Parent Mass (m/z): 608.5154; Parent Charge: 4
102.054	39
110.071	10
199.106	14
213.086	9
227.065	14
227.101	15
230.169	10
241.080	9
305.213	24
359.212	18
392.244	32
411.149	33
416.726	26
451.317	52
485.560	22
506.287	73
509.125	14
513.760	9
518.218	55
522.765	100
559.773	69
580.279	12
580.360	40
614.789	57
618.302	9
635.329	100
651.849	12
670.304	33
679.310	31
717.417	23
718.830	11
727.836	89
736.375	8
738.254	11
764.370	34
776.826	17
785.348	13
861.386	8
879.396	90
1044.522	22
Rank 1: [TMTpro]-SNEEDPES[Phospho]DPDDHEK[TMTpro] [very high]
Formula: C84[13C]14H150N21[15N]4O44P | Monoisotopic mass: 2430.0357 Da | Mass error: -1.3 ppm | Order not fixed by the main ion series: P6-S8, P10-D11
Peaks accounted for: 451.32: y1, 580.36: y2, 717.42: y3, 359.21: y3^2+, 416.73: y4^2+, 1044.52: y6, 522.77: y6^2+, 580.28: y7^2+, 776.83: y10^2+, 518.22: y10^3+, 392.24: b1, 506.29: b2, 635.33: b3, 764.37: b4, 879.40: b5, 513.76: y6-H2O^2+, 614.79: y8-H3PO4^2+, 679.31: y9-H3PO4^2+, 727.84: y10-H3PO4^2+, 785.35: y11-H3PO4^2+, 618.30: b3-NH3, 861.39: b5-H2O, 736.38: a4, 199.11: internal-PE-CO, 213.09: internal-DP, 227.10: internal-PE, 509.13: internal-DPES[Phospho], 102.05: imm(E), 110.07: imm(H), 305.21: cleaved tag

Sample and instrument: Recorded for this sample: fraction: 1. Proteins were cut into peptides with trypsin. Precursors were fragmented using HCD.